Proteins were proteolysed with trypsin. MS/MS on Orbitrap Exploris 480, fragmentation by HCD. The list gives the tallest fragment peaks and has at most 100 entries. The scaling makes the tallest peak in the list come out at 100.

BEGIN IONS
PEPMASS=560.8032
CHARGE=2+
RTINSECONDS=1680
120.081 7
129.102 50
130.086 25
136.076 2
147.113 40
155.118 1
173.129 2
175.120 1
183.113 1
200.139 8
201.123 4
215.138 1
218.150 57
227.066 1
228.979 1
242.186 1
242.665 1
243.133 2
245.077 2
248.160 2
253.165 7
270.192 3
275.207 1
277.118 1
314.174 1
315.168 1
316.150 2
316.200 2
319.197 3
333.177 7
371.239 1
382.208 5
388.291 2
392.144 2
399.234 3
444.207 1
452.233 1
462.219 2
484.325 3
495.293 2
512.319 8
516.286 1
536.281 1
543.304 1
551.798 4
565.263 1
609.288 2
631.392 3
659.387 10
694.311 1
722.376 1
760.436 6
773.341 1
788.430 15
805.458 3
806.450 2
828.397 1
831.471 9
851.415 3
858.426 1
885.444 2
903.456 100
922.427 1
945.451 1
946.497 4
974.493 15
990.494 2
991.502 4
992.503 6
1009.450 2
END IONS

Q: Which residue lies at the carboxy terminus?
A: Lysine, written K.

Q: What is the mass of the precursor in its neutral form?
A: Result 1119.592 Da; calc: (m/z − 1.00728) × 2.

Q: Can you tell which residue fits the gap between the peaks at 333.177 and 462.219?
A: The residue mass of glutamate (E) is 129.043, which matches the gap of 129.042.

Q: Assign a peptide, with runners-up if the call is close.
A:
1) LREIFEDAK (confidence 99%)

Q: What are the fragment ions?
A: b7 (903.456) | y2 (218.150) | y1-H2O (129.102) | y1 (147.113) | y1-NH3 (130.086) | b8 (974.493) | b6 (788.430) | b5 (659.387) | y2-H2O (200.139) | b4 (512.319) | y3 (333.177) | b2-NH3 (253.165) | imm(F) (120.081) | a6 (760.436) | b3-NH3 (382.208) | precursor-H2O^2 (551.798) | a8 (946.497) | y2-NH3 (201.123) | a5 (631.392) | b3 (399.234) | y7 (851.415) | a4 (484.325) | b2 (270.192) | y5 (609.288) | b7-H2O (885.444) | internal FED (392.144) | internal EI (243.133) | y4 (462.219) | y8-NH3 (990.494) | y3-NH3 (316.150) | b4-NH3 (495.293) | internal ED (245.077) | internal FE (277.118) | y3-H2O (315.168) | y6 (722.376) | internal ED-H2O (227.066) | b7^2 (452.233) | internal EI-CO (215.138) | y4-H2O (444.207) | a3 (371.239)